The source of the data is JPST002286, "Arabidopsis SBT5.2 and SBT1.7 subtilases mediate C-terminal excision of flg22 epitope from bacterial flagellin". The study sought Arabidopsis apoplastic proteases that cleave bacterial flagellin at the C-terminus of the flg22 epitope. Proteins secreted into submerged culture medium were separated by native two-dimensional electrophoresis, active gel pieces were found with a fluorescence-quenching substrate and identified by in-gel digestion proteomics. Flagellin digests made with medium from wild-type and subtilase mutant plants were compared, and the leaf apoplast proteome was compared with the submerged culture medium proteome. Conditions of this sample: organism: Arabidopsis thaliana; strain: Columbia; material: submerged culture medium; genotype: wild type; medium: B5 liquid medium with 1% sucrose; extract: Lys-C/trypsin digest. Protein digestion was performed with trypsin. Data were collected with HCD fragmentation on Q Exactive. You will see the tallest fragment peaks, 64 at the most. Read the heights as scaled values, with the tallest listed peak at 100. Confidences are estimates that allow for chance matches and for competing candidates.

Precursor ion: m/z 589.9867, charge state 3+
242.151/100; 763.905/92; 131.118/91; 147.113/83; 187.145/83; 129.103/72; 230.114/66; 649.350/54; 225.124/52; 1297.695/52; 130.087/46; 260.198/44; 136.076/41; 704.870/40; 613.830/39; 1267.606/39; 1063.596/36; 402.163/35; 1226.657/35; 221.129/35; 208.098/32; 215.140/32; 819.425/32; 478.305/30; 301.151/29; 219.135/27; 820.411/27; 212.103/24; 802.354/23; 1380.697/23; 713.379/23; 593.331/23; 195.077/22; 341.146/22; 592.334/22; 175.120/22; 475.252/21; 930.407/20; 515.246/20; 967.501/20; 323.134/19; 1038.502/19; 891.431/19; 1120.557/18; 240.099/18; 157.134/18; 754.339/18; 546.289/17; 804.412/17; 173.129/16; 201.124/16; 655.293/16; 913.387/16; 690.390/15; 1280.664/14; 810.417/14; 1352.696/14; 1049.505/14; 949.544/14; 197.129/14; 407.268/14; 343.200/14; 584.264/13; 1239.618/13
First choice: LQTQAYNSLRDAFLK
Reliability: very high
Mods: none | Elemental formula: C79H126N22O24 | Monoisotopic mass: 1766.9315 Da | Explained intensity: 55% | Cleavages seen: 11 of 14 | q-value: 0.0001 | Measured neutral mass: 1766.938 Da | Residues the ladder does not order: L1-Q2, S8-R10
Ions assigned:
  129.103 y1-H2O
  130.087 y1-NH3
  136.076 imm Y
  147.113 y1
  173.129 int SL-CO
  201.124 int SL
  212.103 int QT-H2O
  225.124 b2-NH3
  230.114 int QT
  242.151 b2
  260.198 y2
  301.151 int TQA
  343.200 b3
  407.268 y3
  478.305 y4
  593.331 y5
  613.830 y10²⁺
  649.350 y11²⁺
  704.870 y12-NH3²⁺
  713.379 y12²⁺
  763.905 y13²⁺
  819.425 y14-NH3²⁺
  949.544 y8
  1063.596 y9
  1226.657 y10
  1280.664 y11-NH3
  1297.695 y11